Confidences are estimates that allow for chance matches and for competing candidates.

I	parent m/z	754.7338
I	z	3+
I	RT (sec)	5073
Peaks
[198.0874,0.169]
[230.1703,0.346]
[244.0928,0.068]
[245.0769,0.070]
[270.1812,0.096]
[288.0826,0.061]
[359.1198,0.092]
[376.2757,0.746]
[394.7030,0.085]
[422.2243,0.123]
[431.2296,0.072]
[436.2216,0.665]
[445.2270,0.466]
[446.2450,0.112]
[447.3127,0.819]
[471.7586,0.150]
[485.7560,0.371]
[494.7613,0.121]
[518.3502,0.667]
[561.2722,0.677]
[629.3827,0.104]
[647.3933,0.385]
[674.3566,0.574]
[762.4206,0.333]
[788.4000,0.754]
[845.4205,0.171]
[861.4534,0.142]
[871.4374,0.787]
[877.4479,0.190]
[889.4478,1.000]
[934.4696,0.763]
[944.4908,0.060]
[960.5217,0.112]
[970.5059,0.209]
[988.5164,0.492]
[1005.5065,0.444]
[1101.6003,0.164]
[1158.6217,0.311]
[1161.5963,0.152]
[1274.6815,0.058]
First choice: (tmt)-TDDLNTVLGVAGDDEAAK(tmt) (0.99)
PTMs: a TMT 6/10/11-plex tag on the N-terminus and a TMT 6/10/11-plex tag on K18
Formula: C90[13C]8H162N22[15N]2O36
Calculated mass: 2261.1793 Da
Precursor mass error: +0.1 ppm
Intensity explained: 81%
Cleavages seen: 16 of 17
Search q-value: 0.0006
Protein: GH07286p (Dmel\CG13850, Q9VD14)
Location: 178-195
Neutral mass: 2261.180 Da
Order not fixed by the main ion series: T1-D2
Identified fragments: 230.1703: whole tag, 244.0928: AGD internal, 245.0769: DE internal, 270.1812: VLG internal, 288.0826: GDD internal, 359.1198: AGDD internal, 376.2757: y1, 446.2450: b2, 447.3127: y2, 518.3502: y3, 561.2722: b3, 629.3827: y4-H2O, 647.3933: y4, 674.3566: b4, 762.4206: y5, 788.4000: b5, 861.4534: a6, 871.4374: b6-H2O, 877.4479: y6, 889.4478: b6, 934.4696: y7, 960.5217: a7, 970.5059: b7-H2O, 988.5164: b7, 1005.5065: y8, 1101.6003: b8, 1158.6217: b9, 1161.5963: y10, 1274.6815: y11

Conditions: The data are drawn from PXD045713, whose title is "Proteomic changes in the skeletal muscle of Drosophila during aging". The sample was taken from Drosophila melanogaster. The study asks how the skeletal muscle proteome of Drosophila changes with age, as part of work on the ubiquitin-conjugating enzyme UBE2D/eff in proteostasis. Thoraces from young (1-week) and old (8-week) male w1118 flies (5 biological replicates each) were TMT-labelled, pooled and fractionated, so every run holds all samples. Sample conditions: run type: fraction series; strain: w1118; material: thorax (skeletal muscle), male; mixed conditions: age 1 week and 8 weeks; fraction: 7. Cleavage enzyme: trypsin. Acquired on Orbitrap Fusion with HCD.